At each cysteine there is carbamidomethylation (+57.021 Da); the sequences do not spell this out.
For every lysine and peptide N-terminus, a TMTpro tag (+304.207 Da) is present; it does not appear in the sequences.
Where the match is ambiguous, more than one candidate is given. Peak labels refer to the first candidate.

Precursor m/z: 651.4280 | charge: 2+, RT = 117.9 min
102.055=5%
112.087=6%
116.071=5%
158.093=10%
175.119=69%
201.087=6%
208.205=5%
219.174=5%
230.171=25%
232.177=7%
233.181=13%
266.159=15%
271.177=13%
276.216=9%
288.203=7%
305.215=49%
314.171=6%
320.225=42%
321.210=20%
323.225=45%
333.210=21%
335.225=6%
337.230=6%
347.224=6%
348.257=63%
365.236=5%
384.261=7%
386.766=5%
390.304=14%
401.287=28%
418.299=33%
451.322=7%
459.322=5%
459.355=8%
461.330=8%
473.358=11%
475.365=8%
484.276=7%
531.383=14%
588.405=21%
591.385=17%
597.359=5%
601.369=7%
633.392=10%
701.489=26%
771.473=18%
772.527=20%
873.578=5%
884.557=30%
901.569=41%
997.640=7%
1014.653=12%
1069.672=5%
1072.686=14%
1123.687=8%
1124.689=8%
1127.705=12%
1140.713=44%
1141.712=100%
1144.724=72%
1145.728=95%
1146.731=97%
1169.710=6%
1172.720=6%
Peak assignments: y1 +R = 175.119 | y2 +L = 288.203 | y3 +L = 401.287 | y5 +AE = 601.369 | y7 +GL = 771.473 | y8 +L = 884.557 | b1 +L = 418.299 | b2 +L = 531.383 | b3 +G = 588.405 | b4 +L = 701.489 | b5 +A = 772.527 | b6 +E = 901.569 | b7 +L = 1014.653 | y1-NH3 = 158.093 | y2-NH3 = 271.177 | y3-NH3 = 384.261 | a1 = 390.304 | a6 = 873.578 | int. LAE = 314.171 | immonium E = 102.055 | immonium R-NH3 = 112.087 | whole tag = 305.215
Rank 1: LLGLAELLR
Assignment confidence: secure
Elemental formula: C54[13C]7H109N13[15N]2O15 | Calculated mass: 1300.8403 Da | Error: +0.9 ppm | Intensity explained: 33% | Backbone bonds with an ion: 8 of 8 | From protein: NBAS subunit of NRZ tethering complex (NBAS, A2RRP1) | Order not shown by the fragments: none

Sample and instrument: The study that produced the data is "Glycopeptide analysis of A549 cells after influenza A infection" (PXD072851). Host proteins cross-linked to influenza A haemagglutinin were knocked down by siRNA in A549 cells, and the effect on the host proteome and on haemagglutinin glycosylation after infection was measured. Full proteome and glycopeptide-enriched samples were TMT-labelled, pooled and pre-fractionated before LC-MS/MS; these runs are full-proteome fractions of one TMT set. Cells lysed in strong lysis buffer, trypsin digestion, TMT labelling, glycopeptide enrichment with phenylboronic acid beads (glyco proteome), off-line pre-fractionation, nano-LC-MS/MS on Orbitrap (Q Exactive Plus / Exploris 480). Experimental condition: organism: Homo sapiens; influenza A virus; strain: A549; material: cells; fraction: F13. Peptides were generated by digestion with trypsin. How were the ions fragmented? By HCD.